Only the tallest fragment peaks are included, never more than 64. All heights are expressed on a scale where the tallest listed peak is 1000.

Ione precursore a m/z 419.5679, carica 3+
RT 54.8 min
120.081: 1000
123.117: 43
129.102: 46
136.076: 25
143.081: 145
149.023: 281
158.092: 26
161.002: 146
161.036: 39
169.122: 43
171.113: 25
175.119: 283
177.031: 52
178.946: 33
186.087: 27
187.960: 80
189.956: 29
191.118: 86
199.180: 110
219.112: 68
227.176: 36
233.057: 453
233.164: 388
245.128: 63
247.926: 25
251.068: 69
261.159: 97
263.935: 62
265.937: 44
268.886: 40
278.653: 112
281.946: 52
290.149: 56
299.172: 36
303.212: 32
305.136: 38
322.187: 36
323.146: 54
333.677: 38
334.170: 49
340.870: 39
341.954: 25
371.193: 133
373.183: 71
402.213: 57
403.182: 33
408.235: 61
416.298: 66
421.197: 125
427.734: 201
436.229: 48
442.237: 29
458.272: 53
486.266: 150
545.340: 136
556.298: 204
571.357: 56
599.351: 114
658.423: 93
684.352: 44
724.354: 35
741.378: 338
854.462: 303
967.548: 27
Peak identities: {"175.119": "y1", "322.187": "y2", "556.298": "y4", "278.653": "y4²⁺", "684.352": "y5", "741.378": "y6", "371.193": "y6²⁺", "854.462": "y7", "427.734": "y7²⁺", "967.548": "y8", "143.081": "b2", "290.149": "b3", "158.092": "y1-NH3", "402.213": "y3-NH3", "334.170": "y5-NH3²⁺", "724.354": "y6-NH3", "171.113": "LG internal", "186.087": "GQ internal", "191.118": "AF-CO internal", "199.180": "IL-CO internal", "219.112": "AF internal", "227.176": "IL internal", "233.164": "FI-CO internal", "245.128": "PF internal", "261.159": "FI internal", "299.172": "LGQ internal", "323.146": "GQH internal", "436.229": "LGQH internal", "120.081": "immonium F"}
Matches:
#1 AAFILGQHPFR (0.99)
Modifications: none
Elemental formula: C60H89N17O13
Theoretical neutral mass: 1255.6826 Da
Mass error: -0.6 ppm
Explained intensity: 60%
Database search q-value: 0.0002
Protein match: Arylsulfatase (arsA, A0A918UXG5)
Residues: 65-75
Species: Echinicola pacifica
Neutral mass: 1255.682 Da
Residues whose order the peaks leave open: H8-P9

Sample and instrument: Photoaffinity probe (7.5 µM) labelling with UV crosslinking, then click chemistry to biotin-TAMRA. Streptavidin enrichment with on-bead trypsin/Lys-C digestion, or in-gel digestion. Nano-LC on a 50 cm C18 column, DDA on Q Exactive Plus/HF. Proteins were proteolysed with trypsin.